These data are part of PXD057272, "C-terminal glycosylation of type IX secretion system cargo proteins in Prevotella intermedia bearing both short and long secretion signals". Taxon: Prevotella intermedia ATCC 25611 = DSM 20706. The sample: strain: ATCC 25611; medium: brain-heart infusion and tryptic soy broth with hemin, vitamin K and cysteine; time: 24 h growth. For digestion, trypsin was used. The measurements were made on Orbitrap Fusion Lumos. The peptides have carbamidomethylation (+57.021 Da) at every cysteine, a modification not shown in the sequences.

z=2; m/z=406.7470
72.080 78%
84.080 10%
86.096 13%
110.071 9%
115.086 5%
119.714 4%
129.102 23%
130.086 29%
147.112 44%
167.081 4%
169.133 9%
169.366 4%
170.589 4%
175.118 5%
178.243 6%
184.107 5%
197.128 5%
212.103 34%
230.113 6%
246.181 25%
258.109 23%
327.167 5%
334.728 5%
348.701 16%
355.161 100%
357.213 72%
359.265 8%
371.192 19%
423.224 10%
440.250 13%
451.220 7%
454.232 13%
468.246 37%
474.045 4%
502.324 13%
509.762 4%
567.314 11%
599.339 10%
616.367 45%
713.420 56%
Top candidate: VPNE[Methyl]IVK
Confidence: probable
Molecular formula: C37H65N9O11
Calculated mass: 811.4804 Da
Precursor mass error: -1.1 ppm
Intensity explained: 89%
Cleavages seen: 6 of 6
Precursor neutral mass: 811.479 Da
Residues the ladder does not order: none
Interpreted peaks: y1 at 147.112, y2 at 246.181, y3 at 359.265, y4 at 502.324, y5 at 616.367, y6 at 713.420, y6++ at 357.213, b2 at 197.128, b4 at 454.232, b5 at 567.314, y1-H2O at 129.102, y1-NH3 at 130.086, y5-NH3 at 599.339, y6-NH3++ at 348.701, a2 at 169.133, internal-PN-CO at 184.107, internal-PN at 212.103, internal-NE[Methyl]-CO at 230.113, internal-NE[Methyl] at 258.109, internal-PNE[Methyl] at 355.161, internal-NE[Methyl]I at 371.192, internal-PNE[Methyl]I at 468.246, imm. V at 72.080, imm. K-NH3 at 84.080, imm. L/I at 86.096